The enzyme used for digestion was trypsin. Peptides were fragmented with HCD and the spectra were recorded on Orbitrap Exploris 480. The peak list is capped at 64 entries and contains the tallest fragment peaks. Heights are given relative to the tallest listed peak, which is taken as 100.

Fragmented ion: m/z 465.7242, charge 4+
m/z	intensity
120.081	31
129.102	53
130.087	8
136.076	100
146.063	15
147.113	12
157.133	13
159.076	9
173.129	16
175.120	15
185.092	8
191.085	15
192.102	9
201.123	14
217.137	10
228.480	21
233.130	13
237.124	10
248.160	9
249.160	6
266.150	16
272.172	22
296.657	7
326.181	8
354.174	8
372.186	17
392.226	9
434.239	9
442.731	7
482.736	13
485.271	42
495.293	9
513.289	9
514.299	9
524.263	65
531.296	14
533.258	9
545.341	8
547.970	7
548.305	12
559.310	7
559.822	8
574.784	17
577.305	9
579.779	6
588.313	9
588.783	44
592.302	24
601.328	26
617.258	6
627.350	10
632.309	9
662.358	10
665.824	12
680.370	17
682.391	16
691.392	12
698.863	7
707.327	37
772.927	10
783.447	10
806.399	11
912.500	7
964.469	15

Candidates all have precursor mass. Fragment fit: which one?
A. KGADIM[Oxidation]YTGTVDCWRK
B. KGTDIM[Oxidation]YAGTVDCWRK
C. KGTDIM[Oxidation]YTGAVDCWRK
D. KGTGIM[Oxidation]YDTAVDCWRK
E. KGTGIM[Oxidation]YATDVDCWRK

The answer is A.

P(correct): 0.99
Matched peaks:
m/z 120.08: b3-H2O++
m/z 129.10: y1-H2O
m/z 130.09: y1-NH3
m/z 136.08: imm(Y)
m/z 147.11: y1
m/z 296.66: y4++
m/z 354.17: y5++
m/z 372.19: b4
m/z 482.74: y8++
m/z 485.27: b5
m/z 524.26: y9-H2O++
m/z 533.26: y9++
m/z 592.30: y4
m/z 632.31: b6
m/z 707.33: y5
m/z 806.40: y6
m/z 964.47: y8